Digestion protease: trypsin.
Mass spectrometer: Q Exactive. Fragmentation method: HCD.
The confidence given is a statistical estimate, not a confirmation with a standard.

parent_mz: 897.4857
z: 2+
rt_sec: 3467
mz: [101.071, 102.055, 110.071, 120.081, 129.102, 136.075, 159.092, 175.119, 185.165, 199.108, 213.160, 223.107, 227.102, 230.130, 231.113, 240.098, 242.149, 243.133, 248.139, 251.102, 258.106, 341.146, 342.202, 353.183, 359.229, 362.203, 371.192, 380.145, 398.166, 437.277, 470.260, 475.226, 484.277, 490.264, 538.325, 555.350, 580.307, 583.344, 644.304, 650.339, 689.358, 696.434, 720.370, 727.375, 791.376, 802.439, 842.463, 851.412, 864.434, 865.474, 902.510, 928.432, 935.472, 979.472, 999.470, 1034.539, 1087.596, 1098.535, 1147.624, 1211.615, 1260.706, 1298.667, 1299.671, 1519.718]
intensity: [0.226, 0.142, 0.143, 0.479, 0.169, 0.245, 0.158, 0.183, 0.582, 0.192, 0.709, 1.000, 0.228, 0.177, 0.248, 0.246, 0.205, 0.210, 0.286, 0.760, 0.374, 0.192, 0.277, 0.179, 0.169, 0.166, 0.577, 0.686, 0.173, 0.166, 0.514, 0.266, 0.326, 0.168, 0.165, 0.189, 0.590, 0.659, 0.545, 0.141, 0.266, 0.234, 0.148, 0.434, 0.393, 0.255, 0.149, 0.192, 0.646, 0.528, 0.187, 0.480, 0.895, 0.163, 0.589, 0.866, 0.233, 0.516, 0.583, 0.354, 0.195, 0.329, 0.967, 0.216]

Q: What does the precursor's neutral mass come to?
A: It is 1792.957 Da, since (m/z − 1.00728) × 2 gives that value.

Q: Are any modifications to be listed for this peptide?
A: Yes, the peptide is modified: oxidation on M12 and a heavy SILAC label on R15.

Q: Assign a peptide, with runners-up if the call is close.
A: {"VLEQLIVAHFPM[Oxidation]QSR[Label:13C(6)15N(4)]": "firm"}

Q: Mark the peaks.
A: 644.30 [y5] | 791.38 [y6] | 928.43 [y7] | 999.47 [y8] | 1098.54 [y9] | 1211.62 [y10] | 213.16 [b2] | 342.20 [b3] | 470.26 [b4] | 583.34 [b5] | 696.43 [b6] | 580.31 [y5-CH4SO] | 727.38 [y6-CH4SO] | 864.43 [y7-CH4SO] | 935.47 [y8-CH4SO] | 1034.54 [y9-CH4SO] | 1147.62 [y10-CH4SO] | 1260.71 [y11-CH4SO] | 689.36 [b12-NH3++] | 185.17 [a2] | 555.35 [a5] | 353.18 [internal-LEQ-H2O] | 371.19 [internal-LEQ] | 484.28 [internal-LEQL] | 101.07 [immonium Q] | 102.06 [immonium E] | 110.07 [immonium H] | 120.08 [immonium F]

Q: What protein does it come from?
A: DNA-dependent protein kinase catalytic subunit (PRKDC, P78527), residues 1713 to 1727.

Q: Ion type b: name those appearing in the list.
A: b2, b3, b4, b5 and b6.

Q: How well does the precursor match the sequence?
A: The m/z calculates to 897.4839, so the error is +2.0 ppm.